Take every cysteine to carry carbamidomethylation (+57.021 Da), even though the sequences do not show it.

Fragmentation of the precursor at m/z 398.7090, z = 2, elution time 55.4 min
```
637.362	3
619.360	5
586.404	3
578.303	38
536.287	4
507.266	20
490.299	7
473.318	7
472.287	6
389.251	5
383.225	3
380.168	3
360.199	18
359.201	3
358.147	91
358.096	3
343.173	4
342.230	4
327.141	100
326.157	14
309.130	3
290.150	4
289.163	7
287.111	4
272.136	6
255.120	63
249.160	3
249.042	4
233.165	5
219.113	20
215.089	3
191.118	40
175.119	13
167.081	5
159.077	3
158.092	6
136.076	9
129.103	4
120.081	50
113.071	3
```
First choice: AFAFAGGR
P(correct): 99%
Close rivals: none
Modifications: none | Calculated mass: 795.4028 Da | Mass error: +0.8 ppm | Intensity explained: 38% | Cleavages seen: 5 of 7 | From protein: Histidinol-phosphate aminotransferase (hisC, P9WML7) | Protein positions: 233-240 | Organism: Mycobacterium tuberculosis | Residues whose order the peaks leave open: A1-F2
Peak labels: 120.081 is Imm-F | 158.092 is y1-NH3+ | 175.119 is y1+ | 191.118 is a2+ | 219.113 is b2+ | 272.136 is b3-H2O+ | 289.163 is y3+ | 290.150 is b3+ | 343.173 is y4-NH3+ | 360.199 is y4+ | 507.266 is y5+ | 578.303 is y6+

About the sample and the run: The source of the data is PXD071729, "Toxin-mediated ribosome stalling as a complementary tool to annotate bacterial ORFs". The sample was obtained from Mycobacterium tuberculosis H37Rv. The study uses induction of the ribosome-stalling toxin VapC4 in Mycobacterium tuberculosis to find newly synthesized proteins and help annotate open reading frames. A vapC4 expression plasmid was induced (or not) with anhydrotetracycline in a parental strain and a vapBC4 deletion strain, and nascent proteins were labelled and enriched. The proteins underwent trypsin digestion. The mass spectrometer was Orbitrap Eclipse.